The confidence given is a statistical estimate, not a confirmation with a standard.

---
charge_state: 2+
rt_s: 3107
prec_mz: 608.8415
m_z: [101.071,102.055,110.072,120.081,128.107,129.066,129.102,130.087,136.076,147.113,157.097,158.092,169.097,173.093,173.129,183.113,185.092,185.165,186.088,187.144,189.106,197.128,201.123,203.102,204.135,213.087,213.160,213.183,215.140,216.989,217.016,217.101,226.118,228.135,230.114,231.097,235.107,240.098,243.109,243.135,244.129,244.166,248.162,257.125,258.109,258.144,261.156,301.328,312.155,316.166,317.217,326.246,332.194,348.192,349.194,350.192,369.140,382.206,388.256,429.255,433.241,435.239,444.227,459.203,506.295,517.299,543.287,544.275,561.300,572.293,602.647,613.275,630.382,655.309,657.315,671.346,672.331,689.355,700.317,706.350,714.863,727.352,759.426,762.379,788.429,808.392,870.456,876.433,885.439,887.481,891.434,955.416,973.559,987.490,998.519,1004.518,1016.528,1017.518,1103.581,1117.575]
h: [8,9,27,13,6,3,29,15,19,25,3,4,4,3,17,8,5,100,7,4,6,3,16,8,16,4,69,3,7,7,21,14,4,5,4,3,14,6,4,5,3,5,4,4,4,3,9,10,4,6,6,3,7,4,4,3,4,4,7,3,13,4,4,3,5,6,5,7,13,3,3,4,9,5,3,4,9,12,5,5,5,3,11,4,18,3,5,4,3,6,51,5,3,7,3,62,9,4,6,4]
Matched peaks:
mz,ion
147.113,y1
261.156,y2
332.194,y3
433.241,y4
561.300,y5
689.355,y6
788.429,y7
891.434,y8
1004.518,y9
1103.581,y10
213.160,b2
326.246,b3
429.255,b4
129.102,y1-H2O
130.087,y1-NH3
244.129,y2-NH3
543.287,y5-H2O
544.275,y5-NH3
671.346,y6-H2O
672.331,y6-NH3
987.490,y9-NH3
185.165,a2
158.092,internal AN-CO
173.093,internal TA
186.088,internal AN
189.106,internal IC-CO
217.101,internal IC
228.135,internal VQ
230.114,internal QT
257.125,internal QQ
316.166,internal VIC
444.227,internal ICVQ
459.203,internal CVQQ
101.071,Imm-Q
Putative IDs: {"IVICVQQTANK": "99%"}
PTMs: none
Formula: C52H93N15O16S
Precursor mass error: +3.2 ppm
Bond coverage: 10 of 10
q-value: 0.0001
From protein: Rab GTPase-activating protein 1 (Rabgap1, A2AWA9)
Residues: 324-334
Taxon: Mus musculus
Neutral mass: 1215.668 Da
Order taken from the database: none

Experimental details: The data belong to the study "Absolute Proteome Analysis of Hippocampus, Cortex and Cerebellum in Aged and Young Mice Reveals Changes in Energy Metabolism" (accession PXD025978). The biological material was derived from Mus musculus. Sample conditions: strain: C57BL/10J; extract: SDS lysate, MED FASP LysC and trypsin digest. Proteins were subjected to digestion with trypsin. Instrument: Q Exactive HF, HCD.